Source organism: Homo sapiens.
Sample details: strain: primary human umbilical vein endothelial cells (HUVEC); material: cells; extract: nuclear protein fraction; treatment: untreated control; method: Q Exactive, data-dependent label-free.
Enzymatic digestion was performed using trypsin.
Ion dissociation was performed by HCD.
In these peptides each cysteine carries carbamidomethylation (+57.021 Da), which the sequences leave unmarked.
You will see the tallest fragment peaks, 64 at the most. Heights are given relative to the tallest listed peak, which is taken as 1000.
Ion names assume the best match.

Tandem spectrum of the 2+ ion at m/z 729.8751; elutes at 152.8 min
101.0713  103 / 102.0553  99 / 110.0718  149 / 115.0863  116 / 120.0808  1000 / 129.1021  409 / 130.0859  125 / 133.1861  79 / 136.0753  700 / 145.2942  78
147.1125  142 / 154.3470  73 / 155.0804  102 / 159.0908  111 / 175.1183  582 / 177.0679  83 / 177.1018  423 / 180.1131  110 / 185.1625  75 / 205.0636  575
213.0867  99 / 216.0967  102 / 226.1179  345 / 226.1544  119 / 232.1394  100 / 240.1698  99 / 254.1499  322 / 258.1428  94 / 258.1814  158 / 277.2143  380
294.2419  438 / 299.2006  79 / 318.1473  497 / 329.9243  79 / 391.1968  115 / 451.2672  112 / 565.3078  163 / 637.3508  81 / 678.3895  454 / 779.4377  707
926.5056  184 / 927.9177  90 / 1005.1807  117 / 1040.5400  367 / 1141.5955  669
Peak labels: 120.0808 -> imm. F; 136.0753 -> imm. Y; 175.1183 -> y1; 177.0679 -> a2; 205.0636 -> b2; 216.0967 -> internal-TN; 254.1499 -> b3-64; 318.1473 -> b3; 391.1968 -> internal-LNY; 451.2672 -> y3; 565.3078 -> y4; 678.3895 -> y5; 779.4377 -> y6; 926.5056 -> y7; 1040.5400 -> y8; 1141.5955 -> y9
Proposed peptides:
1) M(ox)GLTNFTLNYLR, probability 99%
Modifications: oxidation on M1
Chemical formula: C65H103N17O19S
Theoretical neutral mass: 1457.7337 Da
Error: +1.3 ppm
Bonds covered: 9 of 11
Protein match: LIM domain-binding protein 2 (LDB2, O43679)
Observed mass: 1457.736 Da